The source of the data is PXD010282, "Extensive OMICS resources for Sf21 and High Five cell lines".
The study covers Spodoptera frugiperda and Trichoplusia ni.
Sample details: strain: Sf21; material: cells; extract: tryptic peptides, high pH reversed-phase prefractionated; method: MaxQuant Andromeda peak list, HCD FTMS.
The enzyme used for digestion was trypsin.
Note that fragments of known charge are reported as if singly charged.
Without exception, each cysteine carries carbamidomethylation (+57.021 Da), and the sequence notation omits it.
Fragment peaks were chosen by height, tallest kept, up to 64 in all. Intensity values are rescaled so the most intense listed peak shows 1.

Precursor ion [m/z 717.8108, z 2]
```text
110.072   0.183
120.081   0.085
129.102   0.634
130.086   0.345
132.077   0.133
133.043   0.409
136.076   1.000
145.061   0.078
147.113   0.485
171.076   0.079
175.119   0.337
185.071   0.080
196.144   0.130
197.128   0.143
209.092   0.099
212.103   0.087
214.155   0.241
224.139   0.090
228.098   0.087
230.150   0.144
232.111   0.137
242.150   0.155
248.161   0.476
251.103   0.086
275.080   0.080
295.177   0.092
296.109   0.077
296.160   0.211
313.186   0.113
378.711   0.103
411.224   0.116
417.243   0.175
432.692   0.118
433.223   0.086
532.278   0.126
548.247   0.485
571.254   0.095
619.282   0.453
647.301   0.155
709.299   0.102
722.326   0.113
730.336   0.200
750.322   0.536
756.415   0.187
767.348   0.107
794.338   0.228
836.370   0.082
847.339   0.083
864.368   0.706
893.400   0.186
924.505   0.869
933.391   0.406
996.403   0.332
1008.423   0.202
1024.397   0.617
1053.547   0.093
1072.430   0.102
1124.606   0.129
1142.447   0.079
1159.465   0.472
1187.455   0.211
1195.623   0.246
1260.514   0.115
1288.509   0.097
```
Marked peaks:
| m/z | ion |
|---|---|
| 120.081 | immonium F |
| 129.102 | y1-H2O |
| 130.086 | y1-NH3 |
| 133.043 | immonium C(cam) |
| 136.076 | immonium Y |
| 147.113 | y1 |
| 230.150 | y2-H2O |
| 248.161 | y2 |
| 275.080 | internal NC |
| 411.224 | y3 |
| 432.692 | b7^2 |
| 433.223 | b3 |
| 548.247 | b4 |
| 571.254 | y4 |
| 619.282 | b5 |
| 709.299 | prec-NH3^2 |
| 722.326 | a6 |
| 750.322 | b6 |
| 836.370 | a7 |
| 847.339 | b7-NH3 |
| 864.368 | b7 |
| 996.403 | a8 |
| 1024.397 | b8 |
| 1159.465 | a9 |
| 1187.455 | b9 |
| 1260.514 | y10-H2O |
| 1288.509 | b10 |
Candidate: RFEDAMNCYTK (prob. 0.99)
PTMs: only the fixed ones | Theoretical neutral mass: 1433.6068 Da | Mass error: +0.2 ppm | Share of listed intensity explained: 58% | Protein match: E3 ubiquitin-protein ligase CHIP (SFRICE008172.2, A0A2H1VHP7) | Position in protein: 28-38 | Measured neutral mass: 1433.607 Da | Order not fixed by the main ion series: R1-E3